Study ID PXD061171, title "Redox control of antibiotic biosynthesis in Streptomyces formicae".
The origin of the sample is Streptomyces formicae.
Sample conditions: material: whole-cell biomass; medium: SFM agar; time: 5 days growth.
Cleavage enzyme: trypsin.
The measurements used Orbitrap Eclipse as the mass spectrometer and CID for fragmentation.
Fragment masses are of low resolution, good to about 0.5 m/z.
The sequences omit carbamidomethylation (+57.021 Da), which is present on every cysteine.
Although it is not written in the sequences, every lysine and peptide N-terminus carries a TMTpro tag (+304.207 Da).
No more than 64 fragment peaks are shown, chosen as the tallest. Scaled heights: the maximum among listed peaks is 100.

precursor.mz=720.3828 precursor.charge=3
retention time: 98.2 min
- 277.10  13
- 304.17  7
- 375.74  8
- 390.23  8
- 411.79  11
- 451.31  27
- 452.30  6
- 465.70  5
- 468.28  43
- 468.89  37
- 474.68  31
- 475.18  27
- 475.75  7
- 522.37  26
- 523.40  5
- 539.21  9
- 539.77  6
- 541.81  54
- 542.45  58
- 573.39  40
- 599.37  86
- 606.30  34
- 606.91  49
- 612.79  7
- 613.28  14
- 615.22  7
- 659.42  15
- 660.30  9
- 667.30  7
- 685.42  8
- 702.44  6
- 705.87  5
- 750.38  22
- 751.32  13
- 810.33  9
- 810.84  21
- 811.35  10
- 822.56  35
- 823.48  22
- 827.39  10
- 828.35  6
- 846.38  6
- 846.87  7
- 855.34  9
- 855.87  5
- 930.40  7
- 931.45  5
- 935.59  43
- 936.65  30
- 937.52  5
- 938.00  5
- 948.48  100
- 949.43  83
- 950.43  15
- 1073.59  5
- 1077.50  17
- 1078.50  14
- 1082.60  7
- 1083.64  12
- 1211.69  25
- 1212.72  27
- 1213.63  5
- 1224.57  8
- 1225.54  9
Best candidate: ILGAYLFEPTPYADER (0.90)
Mass error: -0.3 ppm
Share of listed intensity explained: 46%
Bonds covered: 7 of 15
Source protein: dTDP-4-dehydrorhamnose 3,5-epimerase (KY5_0148c, A0A291Q0Z2)
Neutral mass: 2158.127 Da
Cleavage: one end was not made by the enzyme
Order taken from the database: I1-A4, P9-T10, P11-D14, E15-R16
Peak identities: 304.17 y_2+ | 375.74 y_6++ | 390.23 a_1+ | 411.79 b_5++ | 465.70 y_8-H2O++ | 468.28 b_6++ | 474.68 y_8++ | 539.21 y_9++ | 541.81 b_7++ | 606.30 b_8++ | 613.28 y_10++ | 659.42 b_4+ | 750.38 y_6+ | 751.32 y_6+ 13C | 822.56 b_5+ | 823.48 b_5+ 13C | 930.40 y_8-H2O+ | 935.59 b_6+ | 936.65 b_6+ 13C | 948.48 y_8+ | 1077.50 y_9+ | 1078.50 y_9+ 13C | 1082.60 b_7+ | 1211.69 b_8+ | 1224.57 y_10+